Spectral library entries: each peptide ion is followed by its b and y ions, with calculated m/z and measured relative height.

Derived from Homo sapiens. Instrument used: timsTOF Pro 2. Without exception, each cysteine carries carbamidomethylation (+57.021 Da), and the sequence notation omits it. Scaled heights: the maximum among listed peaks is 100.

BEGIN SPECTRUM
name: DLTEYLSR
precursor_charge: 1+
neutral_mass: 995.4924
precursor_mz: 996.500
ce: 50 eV
m/z & Abund & label \\
459.209 & 84 & b4 \\
538.298 & 83 & y4 \\
622.272 & 89 & b5 \\
768.389 & 100 & y6 \\
881.473 & 51 & y7 \\
END SPECTRUM

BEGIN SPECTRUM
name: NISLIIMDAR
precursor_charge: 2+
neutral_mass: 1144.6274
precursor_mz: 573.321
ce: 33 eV
m/z & Abund & label \\
228.134 & 100 & b2 \\
246.156 & 24 & y2 \\
492.223 & 36 & y4 \\
605.308 & 41 & y5 \\
718.392 & 27 & y6 \\
831.476 & 30 & y7 \\
918.508 & 14 & y8 \\
END SPECTRUM

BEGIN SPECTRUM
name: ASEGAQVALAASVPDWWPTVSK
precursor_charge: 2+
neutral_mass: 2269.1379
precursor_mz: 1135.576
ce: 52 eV
m/z & Abund & label \\
531.314 & 95 & y5 \\
544.236 & 62 & b6 \\
643.305 & 25 & b7 \\
714.342 & 100 & b8 \\
827.426 & 72 & b9 \\
969.500 & 38 & b11 \\
1115.552 & 72 & y9 \\
1155.600 & 70 & b13 \\
END SPECTRUM

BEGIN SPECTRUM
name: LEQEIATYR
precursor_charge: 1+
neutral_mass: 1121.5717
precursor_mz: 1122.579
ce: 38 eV
m/z & Abund & label \\
371.193 & 93 & b3 \\
500.235 & 87 & b4 \\
613.319 & 73 & b5 \\
623.351 & 100 & y5 \\
880.452 & 34 & y7 \\
END SPECTRUM

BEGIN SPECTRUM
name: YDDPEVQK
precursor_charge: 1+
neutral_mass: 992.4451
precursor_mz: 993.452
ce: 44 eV
m/z & Abund & label \\
600.335 & 82 & y5 \\
620.220 & 57 & b5 \\
715.362 & 69 & y6 \\
719.288 & 19 & b6 \\
830.389 & 100 & y7 \\
END SPECTRUM

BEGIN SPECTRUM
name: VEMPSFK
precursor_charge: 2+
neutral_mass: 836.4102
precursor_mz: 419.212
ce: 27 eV
m/z & Abund & label \\
229.118 & 85 & b2 \\
294.181 & 100 & y2 \\
381.213 & 63 & y3 \\
478.266 & 54 & y4 \\
609.307 & 72 & y5 \\
738.349 & 36 & y6 \\
END SPECTRUM

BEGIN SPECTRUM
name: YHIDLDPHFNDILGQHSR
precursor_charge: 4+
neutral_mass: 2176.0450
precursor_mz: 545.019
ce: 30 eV
m/z & Abund & label \\
292.649 & 59 & y5++ \\
301.130 & 57 & b2 \\
399.210 & 28 & y3 \\
414.214 & 100 & b3 \\
463.246 & 32 & y8++ \\
496.235 & 16 & b8++ \\
527.268 & 55 & y4 \\
529.241 & 47 & b4 \\
584.290 & 94 & y5 \\
642.325 & 18 & b5 \\
662.331 & 43 & y11++ \\
684.304 & 44 & b11++ \\
697.374 & 89 & y6 \\
710.858 & 27 & y12++ \\
757.352 & 35 & b6 \\
810.458 & 28 & y7 \\
854.404 & 20 & b7 \\
882.427 & 25 & y15++ \\
925.485 & 18 & y8 \\
1039.528 & 16 & y9 \\
END SPECTRUM

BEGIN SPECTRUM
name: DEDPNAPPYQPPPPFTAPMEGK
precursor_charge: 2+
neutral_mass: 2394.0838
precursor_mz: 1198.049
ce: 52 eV
m/z & Abund & label \\
360.104 & 96 & b3 \\
561.270 & 100 & y5 \\
642.237 & 81 & b6 \\
977.476 & 43 & y9 \\
1127.464 & 58 & b10 \\
1268.634 & 33 & y12 \\
1396.693 & 14 & y13 \\
END SPECTRUM